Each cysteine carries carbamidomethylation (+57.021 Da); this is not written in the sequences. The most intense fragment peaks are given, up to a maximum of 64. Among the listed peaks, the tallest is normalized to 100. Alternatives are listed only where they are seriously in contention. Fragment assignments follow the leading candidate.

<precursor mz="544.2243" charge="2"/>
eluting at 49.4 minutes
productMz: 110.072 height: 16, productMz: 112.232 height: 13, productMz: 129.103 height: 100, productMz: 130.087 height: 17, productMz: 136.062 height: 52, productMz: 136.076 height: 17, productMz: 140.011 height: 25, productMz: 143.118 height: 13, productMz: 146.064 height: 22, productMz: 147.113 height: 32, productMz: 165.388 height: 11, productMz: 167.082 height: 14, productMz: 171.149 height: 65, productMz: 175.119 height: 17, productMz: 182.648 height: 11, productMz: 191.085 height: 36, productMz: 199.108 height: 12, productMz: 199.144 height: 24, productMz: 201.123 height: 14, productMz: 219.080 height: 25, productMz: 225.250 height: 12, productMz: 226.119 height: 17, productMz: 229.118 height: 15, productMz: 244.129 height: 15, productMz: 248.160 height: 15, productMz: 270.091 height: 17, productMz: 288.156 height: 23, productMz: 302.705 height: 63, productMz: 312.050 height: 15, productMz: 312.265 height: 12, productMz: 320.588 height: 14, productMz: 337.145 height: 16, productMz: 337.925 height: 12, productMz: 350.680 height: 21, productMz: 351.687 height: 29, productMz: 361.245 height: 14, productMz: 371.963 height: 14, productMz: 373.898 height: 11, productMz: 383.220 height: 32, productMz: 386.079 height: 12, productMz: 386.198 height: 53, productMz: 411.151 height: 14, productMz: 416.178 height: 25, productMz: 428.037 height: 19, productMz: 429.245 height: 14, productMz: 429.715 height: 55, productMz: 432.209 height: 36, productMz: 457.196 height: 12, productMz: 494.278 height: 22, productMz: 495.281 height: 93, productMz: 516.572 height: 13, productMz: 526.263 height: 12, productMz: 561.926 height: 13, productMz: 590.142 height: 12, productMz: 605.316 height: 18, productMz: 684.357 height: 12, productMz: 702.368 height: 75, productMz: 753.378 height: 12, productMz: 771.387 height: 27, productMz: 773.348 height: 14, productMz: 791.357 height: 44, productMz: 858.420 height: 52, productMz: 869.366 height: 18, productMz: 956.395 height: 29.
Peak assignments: y1-H2O = 129.103 | y1-NH3 = 130.087 | y1 = 147.113 | a2 = 191.085 | b2 = 219.080 | y2 = 248.160 | y6²⁺ = 351.687 | y3 = 361.245 | b3 = 386.079 | y7-H3PO4²⁺ = 386.198 | y8-H3PO4²⁺ = 429.715 | y5 = 605.316 | y6-H2O = 684.357 | y6 = 702.368 | y7-H3PO4 = 771.387 | y8-H3PO4 = 858.420 | y7 = 869.366 | y8 = 956.395
Interpretation: MSS(ph)PEDLTK
Estimated probability: 99%
Formula: C41H71N10O20PS
Error: +3.3 ppm
Backbone bonds with an ion: 7 of 8
From protein: Microtubule-associated protein 1B (MAP1B, P46821)
Position in protein: 830-838
Neutral mass: 1086.434 Da
Cleavage: one end was not made by the enzyme
Residues whose order the peaks leave open: E5-D6

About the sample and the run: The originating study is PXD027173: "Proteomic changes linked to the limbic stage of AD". Species sampled: Homo sapiens. Conditions of this sample: material: brain tissue, hippocampal formation; clinical group: Alzheimer's disease (Braak stage III-IV); extract: Fe(III)-IMAC phosphopeptide enrichment. The proteins were cleaved with trypsin. Instrument and fragmentation method: Q Exactive HF, HCD.